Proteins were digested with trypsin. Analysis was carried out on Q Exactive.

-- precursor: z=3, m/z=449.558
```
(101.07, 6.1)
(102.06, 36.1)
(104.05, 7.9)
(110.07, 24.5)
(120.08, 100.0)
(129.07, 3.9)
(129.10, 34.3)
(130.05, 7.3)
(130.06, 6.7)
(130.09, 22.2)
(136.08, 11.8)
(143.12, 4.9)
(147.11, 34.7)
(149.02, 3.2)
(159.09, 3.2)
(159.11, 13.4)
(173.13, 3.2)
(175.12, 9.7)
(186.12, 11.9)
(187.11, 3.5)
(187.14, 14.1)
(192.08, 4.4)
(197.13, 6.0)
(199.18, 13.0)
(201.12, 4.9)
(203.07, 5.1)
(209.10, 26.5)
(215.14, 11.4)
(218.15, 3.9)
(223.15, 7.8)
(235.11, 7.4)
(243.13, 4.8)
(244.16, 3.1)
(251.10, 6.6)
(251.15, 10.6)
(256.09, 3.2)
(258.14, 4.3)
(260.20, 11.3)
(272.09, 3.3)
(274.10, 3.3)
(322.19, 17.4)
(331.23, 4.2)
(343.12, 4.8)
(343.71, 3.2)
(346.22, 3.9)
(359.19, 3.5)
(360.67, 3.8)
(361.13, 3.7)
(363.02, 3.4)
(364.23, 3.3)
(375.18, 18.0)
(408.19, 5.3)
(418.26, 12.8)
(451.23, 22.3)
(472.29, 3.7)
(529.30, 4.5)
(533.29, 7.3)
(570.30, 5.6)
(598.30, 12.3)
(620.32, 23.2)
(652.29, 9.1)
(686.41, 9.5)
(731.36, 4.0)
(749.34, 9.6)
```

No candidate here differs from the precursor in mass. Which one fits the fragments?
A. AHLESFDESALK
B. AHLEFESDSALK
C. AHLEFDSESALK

It's B: AHLEFESDSALK. Matched ions (b and y): 7 for A, 10 for B and 8 for C.

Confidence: confident, 99%
Peak labels:
102.06,E immonium
110.07,H immonium
120.08,F immonium
129.10,y1-H2O
130.09,y1-NH3
147.11,y1
201.12,y4-NH3++
203.07,int(SD)
209.10,b2
215.14,int(LE-CO)
223.15,int(HL-CO)
243.13,int(LE)
251.15,int(HL)
256.09,int(DSA-H2O)
258.14,y5-H2O++
260.20,y2
274.10,int(DSA)
322.19,b3
331.23,y3
361.13,int(SDSA)
418.26,y4
451.23,b4
533.29,y5
570.30,a5
598.30,b5
620.32,y6
731.36,y7-H2O